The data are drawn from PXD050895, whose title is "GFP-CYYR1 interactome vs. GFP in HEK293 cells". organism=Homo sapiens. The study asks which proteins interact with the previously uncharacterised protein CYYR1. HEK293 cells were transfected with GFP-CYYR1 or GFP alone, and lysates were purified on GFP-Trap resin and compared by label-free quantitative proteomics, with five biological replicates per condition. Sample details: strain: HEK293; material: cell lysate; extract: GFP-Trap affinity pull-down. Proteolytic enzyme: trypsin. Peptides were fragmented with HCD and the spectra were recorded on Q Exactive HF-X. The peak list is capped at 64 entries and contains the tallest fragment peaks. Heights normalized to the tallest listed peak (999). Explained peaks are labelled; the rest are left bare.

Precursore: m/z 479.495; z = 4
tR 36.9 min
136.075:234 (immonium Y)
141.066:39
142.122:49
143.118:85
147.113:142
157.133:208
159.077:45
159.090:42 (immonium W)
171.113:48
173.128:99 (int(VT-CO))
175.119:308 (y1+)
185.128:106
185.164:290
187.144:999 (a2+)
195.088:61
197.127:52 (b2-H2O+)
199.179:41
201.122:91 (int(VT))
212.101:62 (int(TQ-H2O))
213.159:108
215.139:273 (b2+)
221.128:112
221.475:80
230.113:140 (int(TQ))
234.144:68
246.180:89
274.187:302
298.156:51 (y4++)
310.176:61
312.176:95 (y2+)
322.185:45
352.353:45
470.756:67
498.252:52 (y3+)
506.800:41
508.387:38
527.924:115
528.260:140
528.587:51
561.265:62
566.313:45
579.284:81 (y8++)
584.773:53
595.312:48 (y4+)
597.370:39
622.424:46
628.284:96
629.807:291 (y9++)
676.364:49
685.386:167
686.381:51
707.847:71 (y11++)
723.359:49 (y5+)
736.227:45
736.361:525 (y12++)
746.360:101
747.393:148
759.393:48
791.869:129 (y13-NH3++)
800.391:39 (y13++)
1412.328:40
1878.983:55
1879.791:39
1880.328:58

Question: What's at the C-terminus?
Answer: R (arginine).

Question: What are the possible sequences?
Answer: TLTQGGVTYRDQPWHR, 0.99

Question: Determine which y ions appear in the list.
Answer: y1, y2, y3, y4, y5, y8, y9, y11, y12 and y13.

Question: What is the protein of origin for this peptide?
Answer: Four and a half LIM domains protein 3 (FHL3, Q13643), residues 168 to 183.